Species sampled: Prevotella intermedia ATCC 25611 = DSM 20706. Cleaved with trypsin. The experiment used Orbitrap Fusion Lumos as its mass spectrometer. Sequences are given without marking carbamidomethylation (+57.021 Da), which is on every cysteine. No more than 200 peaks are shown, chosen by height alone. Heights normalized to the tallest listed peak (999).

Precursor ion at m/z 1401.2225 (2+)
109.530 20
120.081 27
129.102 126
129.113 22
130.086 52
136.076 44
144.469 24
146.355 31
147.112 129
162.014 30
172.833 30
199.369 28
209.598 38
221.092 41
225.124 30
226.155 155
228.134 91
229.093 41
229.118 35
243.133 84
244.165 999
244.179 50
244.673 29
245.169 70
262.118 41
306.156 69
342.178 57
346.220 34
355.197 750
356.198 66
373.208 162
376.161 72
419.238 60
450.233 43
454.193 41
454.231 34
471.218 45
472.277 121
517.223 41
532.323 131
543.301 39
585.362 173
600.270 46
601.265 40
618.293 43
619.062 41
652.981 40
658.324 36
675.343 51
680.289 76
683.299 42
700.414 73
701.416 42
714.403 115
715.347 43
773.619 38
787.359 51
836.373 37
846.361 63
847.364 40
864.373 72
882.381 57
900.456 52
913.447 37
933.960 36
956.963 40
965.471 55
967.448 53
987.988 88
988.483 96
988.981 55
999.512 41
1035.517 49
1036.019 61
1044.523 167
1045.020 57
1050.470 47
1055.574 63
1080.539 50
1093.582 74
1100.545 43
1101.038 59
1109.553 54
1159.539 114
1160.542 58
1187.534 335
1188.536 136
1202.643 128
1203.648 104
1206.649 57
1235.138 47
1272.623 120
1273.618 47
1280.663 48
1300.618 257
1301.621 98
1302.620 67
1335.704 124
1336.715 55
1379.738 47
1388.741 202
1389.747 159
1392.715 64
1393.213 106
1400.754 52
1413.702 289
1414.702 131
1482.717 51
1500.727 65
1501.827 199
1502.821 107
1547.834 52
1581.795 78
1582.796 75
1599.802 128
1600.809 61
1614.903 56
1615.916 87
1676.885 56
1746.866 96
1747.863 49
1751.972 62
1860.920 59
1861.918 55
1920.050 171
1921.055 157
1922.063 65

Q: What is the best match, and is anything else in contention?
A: YGLGSSDTTPAHIISVFNNLELVEPK
Confidence: near certain, 99%

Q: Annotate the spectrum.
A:
120.08: Imm-F
129.10: y1-H2O+
130.09: y1-NH3+
136.08: Imm-Y
147.11: y1+
221.09: b2+
225.12: int. LE-H2O
226.16: y2-H2O+
228.13: int. NL
229.09: int. NN
229.12: int. VE
243.13: int. LE
244.17: y2+
245.17: y2+ isotope
262.12: int. FN
306.16: int. PAH
342.18: int. NNL
355.20: y3-H2O+
356.20: y3-H2O+ isotope
373.21: y3+
376.16: int. FNN
419.24: int. PAHI
471.22: int. NNLE
472.28: y4+
532.32: int. PAHII
585.36: y5+
680.29: b7+
714.40: y6+
864.37: b9-H2O+
882.38: b9+
987.99: b19++
988.48: b19++ isotope
988.98: b19++ 2nd isotope
1035.52: b20-H2O++
1036.02: b20-H2O++ isotope
1044.52: b20++
1045.02: b20++ isotope
1050.47: b11+
1055.57: y9+
1159.54: a12+
1160.54: a12+ isotope
1187.53: b12+
1188.54: b12+ isotope
1202.64: y10+
1203.65: y10+ isotope
1272.62: a13+
1273.62: a13+ isotope
1300.62: b13+
1301.62: b13+ isotope
1302.62: b13+ 2nd isotope
1388.74: y12+
1389.75: y12+ isotope
1392.72: p-NH3++
1393.21: p-NH3++ isotope
1413.70: b14+
1414.70: b14+ isotope
1482.72: b15-H2O+
1500.73: b15+
1501.83: y13+
1502.82: y13+ isotope
1581.80: b16-H2O+
1582.80: b16-H2O+ isotope
1599.80: b16+
1600.81: b16+ isotope
1614.90: y14+
1615.92: y14+ isotope
1746.87: b17+
1747.86: b17+ isotope
1751.97: y15+
1860.92: b18+
1861.92: b18+ isotope
1920.05: y17+
1921.06: y17+ isotope
1922.06: y17+ 2nd isotope

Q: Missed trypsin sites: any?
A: The peptide contains none.